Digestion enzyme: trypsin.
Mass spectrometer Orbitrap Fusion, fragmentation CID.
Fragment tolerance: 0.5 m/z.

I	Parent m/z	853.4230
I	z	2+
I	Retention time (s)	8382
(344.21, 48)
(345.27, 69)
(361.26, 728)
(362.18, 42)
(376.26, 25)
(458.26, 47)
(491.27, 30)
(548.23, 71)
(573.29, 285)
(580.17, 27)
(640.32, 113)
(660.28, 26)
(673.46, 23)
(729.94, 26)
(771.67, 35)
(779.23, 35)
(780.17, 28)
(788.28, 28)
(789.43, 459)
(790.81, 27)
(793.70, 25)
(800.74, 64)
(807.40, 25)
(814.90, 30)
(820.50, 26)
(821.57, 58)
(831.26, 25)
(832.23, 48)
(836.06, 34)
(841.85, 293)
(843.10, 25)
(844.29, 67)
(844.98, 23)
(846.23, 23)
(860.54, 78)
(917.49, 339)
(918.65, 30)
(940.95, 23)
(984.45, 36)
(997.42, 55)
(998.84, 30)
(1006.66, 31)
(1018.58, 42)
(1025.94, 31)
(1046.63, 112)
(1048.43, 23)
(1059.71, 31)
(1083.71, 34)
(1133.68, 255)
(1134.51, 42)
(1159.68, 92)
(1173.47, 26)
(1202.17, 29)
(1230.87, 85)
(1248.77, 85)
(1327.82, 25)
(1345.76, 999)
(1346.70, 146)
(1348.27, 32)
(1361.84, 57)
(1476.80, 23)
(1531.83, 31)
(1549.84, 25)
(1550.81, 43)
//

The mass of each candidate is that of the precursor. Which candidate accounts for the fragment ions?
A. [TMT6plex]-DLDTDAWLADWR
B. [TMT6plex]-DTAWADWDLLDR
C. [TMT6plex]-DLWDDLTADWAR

The answer is [TMT6plex]-DLDTDAWLADWR, option A.

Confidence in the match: 99%
Interpreted peaks: 344.21 = y2-NH3, 345.27 = b1, 361.26 = y2, 362.18 = y2 isotope, 573.29 = b3, 789.43 = b5, 860.54 = b6, 917.49 = y7, 918.65 = y7 isotope, 1018.58 = a7, 1046.63 = b7, 1133.68 = y9, 1134.51 = y9 isotope, 1159.68 = b8, 1230.87 = b9, 1248.77 = y10, 1327.82 = b10-H2O, 1345.76 = b10, 1346.70 = b10 isotope, 1361.84 = y11, 1531.83 = b11